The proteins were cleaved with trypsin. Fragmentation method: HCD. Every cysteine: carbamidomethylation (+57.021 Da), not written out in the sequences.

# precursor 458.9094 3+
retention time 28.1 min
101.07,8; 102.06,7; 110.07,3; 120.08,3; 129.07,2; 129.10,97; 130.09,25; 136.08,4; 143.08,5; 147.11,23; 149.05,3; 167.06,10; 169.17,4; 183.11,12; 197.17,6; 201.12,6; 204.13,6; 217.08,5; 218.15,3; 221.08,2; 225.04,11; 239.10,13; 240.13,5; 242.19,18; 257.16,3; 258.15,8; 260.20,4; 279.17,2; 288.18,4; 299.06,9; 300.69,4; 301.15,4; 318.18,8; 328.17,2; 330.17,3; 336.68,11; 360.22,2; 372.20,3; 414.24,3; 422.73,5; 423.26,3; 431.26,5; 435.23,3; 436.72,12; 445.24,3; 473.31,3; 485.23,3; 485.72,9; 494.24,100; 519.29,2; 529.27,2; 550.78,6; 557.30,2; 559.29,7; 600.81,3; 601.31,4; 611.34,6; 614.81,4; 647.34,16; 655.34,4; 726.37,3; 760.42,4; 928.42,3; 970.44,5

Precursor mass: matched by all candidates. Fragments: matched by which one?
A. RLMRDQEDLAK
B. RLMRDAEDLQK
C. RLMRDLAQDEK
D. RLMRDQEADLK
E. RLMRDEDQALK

B
Count the b and y ions that match: 6 for A, 8 for B, 5 for C, 6 for D and 6 for E.

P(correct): 99%
Peak labels: 494.24 b8^2+, 129.10 y1-18, 130.09 y1-17, 147.11 y1, 436.72 b7^2+, 336.68 b5^2+, 485.72 b8-17^2+, 258.15 y2-17, 101.07 Q immonium, 102.06 E immonium, 550.78 b9^2+, 970.44 b8-17, 601.31 y10-18^2+ M+1, 655.34 b5-17, 614.81 b10^2+, 485.23 b8-18^2+, 600.81 y10-18^2+, 257.16 y2-18, 726.37 b6-17, 372.20 b6^2+, 328.17 b5-17^2+, 279.17 b4^2+